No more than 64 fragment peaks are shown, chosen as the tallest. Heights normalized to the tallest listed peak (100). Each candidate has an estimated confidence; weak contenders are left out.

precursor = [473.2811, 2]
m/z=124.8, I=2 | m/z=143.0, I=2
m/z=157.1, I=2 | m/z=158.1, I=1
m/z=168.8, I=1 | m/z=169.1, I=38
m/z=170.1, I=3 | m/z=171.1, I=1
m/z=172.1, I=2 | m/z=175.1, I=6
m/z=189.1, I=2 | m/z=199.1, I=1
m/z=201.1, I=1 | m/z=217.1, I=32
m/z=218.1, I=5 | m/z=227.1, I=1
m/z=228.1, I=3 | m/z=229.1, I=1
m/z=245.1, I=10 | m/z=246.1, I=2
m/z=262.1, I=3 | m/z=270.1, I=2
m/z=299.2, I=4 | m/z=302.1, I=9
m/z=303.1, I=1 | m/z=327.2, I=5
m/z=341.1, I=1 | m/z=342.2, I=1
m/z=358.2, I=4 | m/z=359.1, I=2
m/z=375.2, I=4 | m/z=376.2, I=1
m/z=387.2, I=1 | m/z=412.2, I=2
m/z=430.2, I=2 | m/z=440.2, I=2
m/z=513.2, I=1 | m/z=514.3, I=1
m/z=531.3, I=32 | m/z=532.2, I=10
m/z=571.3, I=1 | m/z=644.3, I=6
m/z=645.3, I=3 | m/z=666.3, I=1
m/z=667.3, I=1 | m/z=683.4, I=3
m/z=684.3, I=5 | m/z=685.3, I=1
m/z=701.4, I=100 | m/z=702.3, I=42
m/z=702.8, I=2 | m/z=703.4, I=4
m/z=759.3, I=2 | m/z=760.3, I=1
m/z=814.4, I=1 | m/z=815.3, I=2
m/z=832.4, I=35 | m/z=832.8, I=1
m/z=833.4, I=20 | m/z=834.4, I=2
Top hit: IMGLGVISR
Match probability: 99%
Not ruled out: none
Modified residues: none | Monoisotopic mass: 944.5477 Da | Error: -0.1 ppm | Share of listed intensity explained: 69% | Cleavages seen: 7 of 8
Fragment ions:
m/z=124.8, I=2 ? | m/z=143.0, I=2 ?
m/z=157.1, I=2 ? | m/z=158.1, I=1 ?
m/z=168.8, I=1 ? | m/z=169.1, I=38 ?
m/z=170.1, I=3 ? | m/z=171.1, I=1 ?
m/z=172.1, I=2 ? | m/z=175.1, I=6 y1
m/z=189.1, I=2 ? | m/z=199.1, I=1 ?
m/z=201.1, I=1 ? | m/z=217.1, I=32 a2
m/z=218.1, I=5 ? | m/z=227.1, I=1 ?
m/z=228.1, I=3 b2-NH3 | m/z=229.1, I=1 ?
m/z=245.1, I=10 b2 | m/z=246.1, I=2 ?
m/z=262.1, I=3 y2 | m/z=270.1, I=2 ?
m/z=299.2, I=4 ? | m/z=302.1, I=9 b3
m/z=303.1, I=1 ? | m/z=327.2, I=5 ?
m/z=341.1, I=1 ? | m/z=342.2, I=1 ?
m/z=358.2, I=4 y3-NH3 | m/z=359.1, I=2 ?
m/z=375.2, I=4 y3 | m/z=376.2, I=1 y3 M+1
m/z=387.2, I=1 ? | m/z=412.2, I=2 ?
m/z=430.2, I=2 ? | m/z=440.2, I=2 ?
m/z=513.2, I=1 ? | m/z=514.3, I=1 ?
m/z=531.3, I=32 y5 | m/z=532.2, I=10 y5 M+1
m/z=571.3, I=1 ? | m/z=644.3, I=6 y6
m/z=645.3, I=3 y6 M+1 | m/z=666.3, I=1 ?
m/z=667.3, I=1 ? | m/z=683.4, I=3 y7-H2O
m/z=684.3, I=5 ? | m/z=685.3, I=1 ?
m/z=701.4, I=100 y7 | m/z=702.3, I=42 y7 M+1
m/z=702.8, I=2 ? | m/z=703.4, I=4 ?
m/z=759.3, I=2 ? | m/z=760.3, I=1 ?
m/z=814.4, I=1 ? | m/z=815.3, I=2 ?
m/z=832.4, I=35 y8 | m/z=832.8, I=1 ?
m/z=833.4, I=20 ? | m/z=834.4, I=2 ?

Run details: Sample from Trichodesmium erythraeum IMS101. Experimental condition: strain: IMS101. Digested with trypsin. The data come from Orbitrap Fusion. Low-resolution MS/MS; allow 0.5 m/z on fragment masses.